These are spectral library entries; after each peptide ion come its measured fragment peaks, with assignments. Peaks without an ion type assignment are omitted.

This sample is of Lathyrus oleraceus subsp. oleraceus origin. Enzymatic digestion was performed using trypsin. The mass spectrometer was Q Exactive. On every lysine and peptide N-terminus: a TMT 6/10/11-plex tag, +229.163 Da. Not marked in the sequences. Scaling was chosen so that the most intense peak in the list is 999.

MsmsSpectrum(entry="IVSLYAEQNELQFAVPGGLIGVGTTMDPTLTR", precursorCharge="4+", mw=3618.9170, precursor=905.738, mz=[120.081, 136.076, 155.081, 175.119, 212.103, 226.082, 230.170, 242.150, 244.092, 276.135, 325.187, 343.254, 347.171, 442.323, 495.293, 511.345, 529.354, 587.351, 624.428, 642.439, 702.379, 777.507, 805.501, 833.416, 876.538, 934.466, 1005.580, 1092.533, 1133.642, 1247.680, 1248.616, 1376.724], intensity=[72, 139, 66, 75, 244, 82, 99, 46, 82, 42, 216, 112, 65, 121, 63, 45, 136, 999, 53, 340, 43, 49, 477, 46, 394, 50, 243, 185, 99, 57, 50, 336], annotation=["imm F", "imm Y", "internal-PG", "y1", "internal-PGG", "internal-NE-H2O", "tag ion", "internal-LQ", "internal-NE", "internal-QF", "internal-AVPG", "b1", "internal-QFA", "b2", "internal-PGGLIG", "b3-H2O", "b3", "y5", "b4-H2O", "b4", "y6", "a5", "b5", "y7", "b6", "y8", "b7", "y10", "b8", "b9", "y12", "b10"])
Probability: 99%

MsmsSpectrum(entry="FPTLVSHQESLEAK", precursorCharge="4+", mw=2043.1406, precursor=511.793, mz=[110.072, 120.081, 197.103, 225.098, 230.170, 266.124, 349.243, 353.156, 376.275, 377.238, 447.313, 557.328, 558.344, 575.338, 576.351, 660.428, 688.422, 787.491, 856.514, 874.522, 983.590, 993.572, 1011.581, 1139.640, 1268.684, 1337.703, 1355.715], intensity=[452, 62, 75, 143, 602, 80, 153, 67, 947, 477, 999, 89, 200, 166, 251, 100, 361, 359, 137, 420, 63, 124, 114, 325, 129, 178, 55], annotation=["imm H", "imm F", "internal-SH-CO", "internal-SH", "tag ion", "internal-HQ", "a1", "internal-SHQ", "y1", "b1", "y2", "b3-H2O", "y3-H2O", "b3", "y3", "a4", "b4", "b5", "b6-H2O", "b6", "a7", "b7-H2O", "b7", "b8", "b9", "b10-H2O", "b10"])
Probability: 99%

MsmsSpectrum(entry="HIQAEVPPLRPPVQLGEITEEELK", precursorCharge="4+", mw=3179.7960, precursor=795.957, mz=[110.072, 203.103, 230.170, 231.099, 339.234, 367.229, 376.276, 480.313, 489.360, 580.377, 608.371, 618.403, 679.408, 729.428, 747.445, 780.459, 808.451, 858.478, 876.486, 907.520, 977.535, 1792.043, 1962.155, 2063.193, 2091.186, 2177.241, 2274.291], intensity=[127, 74, 699, 85, 74, 544, 780, 392, 423, 148, 806, 238, 604, 74, 247, 116, 999, 78, 119, 318, 195, 119, 103, 130, 282, 130, 301], annotation=["imm H", "internal-TE-CO", "tag ion", "internal-TE", "a1", "b1", "y1", "b2", "y2", "a3", "b3", "y3", "b4", "y4-H2O", "y4", "a5", "b5", "y21(3+)", "y5", "b6", "y6", "b14", "b16", "a17", "b17", "y17", "y18"])
Probability: 99%